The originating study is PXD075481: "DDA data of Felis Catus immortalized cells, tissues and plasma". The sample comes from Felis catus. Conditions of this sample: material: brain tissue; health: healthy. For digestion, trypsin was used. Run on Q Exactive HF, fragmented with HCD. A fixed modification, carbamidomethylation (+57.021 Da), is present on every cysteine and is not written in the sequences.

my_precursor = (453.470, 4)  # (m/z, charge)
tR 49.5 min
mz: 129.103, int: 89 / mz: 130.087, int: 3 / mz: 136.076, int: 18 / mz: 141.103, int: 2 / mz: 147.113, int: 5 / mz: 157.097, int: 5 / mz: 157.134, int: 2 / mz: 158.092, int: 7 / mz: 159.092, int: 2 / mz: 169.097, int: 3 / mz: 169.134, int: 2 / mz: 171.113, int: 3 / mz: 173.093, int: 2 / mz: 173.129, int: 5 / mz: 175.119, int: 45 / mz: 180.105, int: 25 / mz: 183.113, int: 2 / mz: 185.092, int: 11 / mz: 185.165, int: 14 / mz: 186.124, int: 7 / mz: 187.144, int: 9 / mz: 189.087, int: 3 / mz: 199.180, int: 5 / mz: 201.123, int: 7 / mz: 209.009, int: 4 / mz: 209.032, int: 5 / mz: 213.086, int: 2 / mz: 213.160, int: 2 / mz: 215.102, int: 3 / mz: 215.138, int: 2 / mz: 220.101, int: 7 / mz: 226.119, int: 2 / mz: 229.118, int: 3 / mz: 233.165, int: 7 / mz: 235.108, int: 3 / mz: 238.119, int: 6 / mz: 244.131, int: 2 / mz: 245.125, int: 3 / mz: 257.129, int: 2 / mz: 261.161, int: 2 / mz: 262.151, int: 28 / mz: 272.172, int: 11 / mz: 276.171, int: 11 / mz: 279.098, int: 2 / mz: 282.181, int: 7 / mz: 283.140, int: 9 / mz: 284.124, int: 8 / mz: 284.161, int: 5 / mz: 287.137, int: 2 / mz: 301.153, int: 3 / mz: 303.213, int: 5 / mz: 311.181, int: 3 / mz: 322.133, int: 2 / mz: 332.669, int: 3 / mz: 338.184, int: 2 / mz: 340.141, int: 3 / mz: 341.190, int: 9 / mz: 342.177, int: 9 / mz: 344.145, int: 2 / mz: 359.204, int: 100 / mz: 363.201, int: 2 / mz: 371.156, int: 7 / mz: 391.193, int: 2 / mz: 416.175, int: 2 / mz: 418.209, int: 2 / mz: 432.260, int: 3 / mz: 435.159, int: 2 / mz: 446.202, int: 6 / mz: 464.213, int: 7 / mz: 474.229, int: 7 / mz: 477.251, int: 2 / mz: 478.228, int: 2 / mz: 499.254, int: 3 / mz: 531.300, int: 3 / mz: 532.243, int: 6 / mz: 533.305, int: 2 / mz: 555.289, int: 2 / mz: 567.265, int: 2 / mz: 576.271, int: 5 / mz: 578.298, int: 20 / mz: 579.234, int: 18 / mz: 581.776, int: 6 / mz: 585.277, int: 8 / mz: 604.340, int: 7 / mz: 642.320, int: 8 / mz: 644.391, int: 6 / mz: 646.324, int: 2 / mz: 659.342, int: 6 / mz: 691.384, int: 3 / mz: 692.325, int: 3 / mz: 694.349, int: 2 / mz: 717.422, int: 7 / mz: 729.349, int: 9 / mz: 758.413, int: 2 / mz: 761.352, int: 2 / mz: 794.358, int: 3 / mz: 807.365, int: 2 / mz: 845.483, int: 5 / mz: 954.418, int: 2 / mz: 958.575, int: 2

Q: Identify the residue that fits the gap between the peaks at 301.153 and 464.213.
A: The observed gap, 163.060, agrees with the residue mass of tyrosine (Y), 163.063.

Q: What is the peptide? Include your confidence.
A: DGKYDLDFKSPADPSR
Confidence: almost certain

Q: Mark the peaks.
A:
y1	175.119
y2	262.151
y3	359.204
y3++	180.105
y4	474.229
y6	642.320
y7	729.349
b3	301.153
b4	464.213
b5	579.234
b6	692.325
b8	954.418
b10++	585.277
y1-NH3	158.092
y2-NH3	245.125
y3-H2O	341.190
y3-NH3	342.177
b3-H2O	283.140
b3-NH3	284.124
b4-H2O	446.202
b10-H2O++	576.271
int PA-CO	141.103
int SP-CO	157.097
int PA	169.097
int SP	185.092
int GK	186.124
int DL-CO	201.123
int DP	213.086
int DL	229.118
int FK	276.171
int YD	279.098
int DLD	344.145
int FKS	363.201
int SPAD	371.156
int DFKS	478.228
immonium Y	136.076

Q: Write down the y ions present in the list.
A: y1, y2, y3, y4, y6 and y7.

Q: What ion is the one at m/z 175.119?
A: What appears at m/z 175.119 is y1, namely the last residue (R), charge 1+.

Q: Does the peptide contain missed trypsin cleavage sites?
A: The enzyme failed to cut after K3 and K9, giving a count of 2.